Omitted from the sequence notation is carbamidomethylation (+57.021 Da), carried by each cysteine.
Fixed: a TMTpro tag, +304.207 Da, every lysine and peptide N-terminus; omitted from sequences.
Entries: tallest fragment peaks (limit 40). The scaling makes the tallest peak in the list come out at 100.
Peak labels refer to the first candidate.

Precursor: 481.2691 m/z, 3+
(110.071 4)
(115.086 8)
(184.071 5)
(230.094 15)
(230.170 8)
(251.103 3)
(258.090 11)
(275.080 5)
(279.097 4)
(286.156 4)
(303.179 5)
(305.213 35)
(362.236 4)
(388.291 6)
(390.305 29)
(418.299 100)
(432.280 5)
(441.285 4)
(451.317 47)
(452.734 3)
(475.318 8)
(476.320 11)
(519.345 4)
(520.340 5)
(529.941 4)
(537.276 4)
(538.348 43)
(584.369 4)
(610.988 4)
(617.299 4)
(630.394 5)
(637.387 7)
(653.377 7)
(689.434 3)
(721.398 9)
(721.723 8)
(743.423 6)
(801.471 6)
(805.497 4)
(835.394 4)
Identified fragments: 418.299: b1+ | 451.317: y1+ | 538.348: y2+ | 305.213: cleaved tag | 390.305: a1+ | 230.094: internal PC-CO | 258.090: internal PC | 721.398: parent++ | 653.377: y3+ | 275.080: internal CN | 520.340: y2-H2O+
Candidate peptides:
- IPCNDSK (confidence 95%)
Mods: only the fixed ones
Theoretical neutral mass: 1440.7892 Da
Matched intensity: 68%
Backbone bonds with an ion: 4 of 6
Taxon: Homo sapiens
Stretches of unproven order: P2-N4

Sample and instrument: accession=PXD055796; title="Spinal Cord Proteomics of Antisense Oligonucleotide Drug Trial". The sample was obtained from Homo sapiens. Experimental condition: run type: fraction series; material: spinal cord tissue; extract: high-pH reversed-phase peptide fraction; fraction: 87. Proteins were proteolysed with trypsin. Acquisition details: instrument Orbitrap Astral, fragmentation HCD.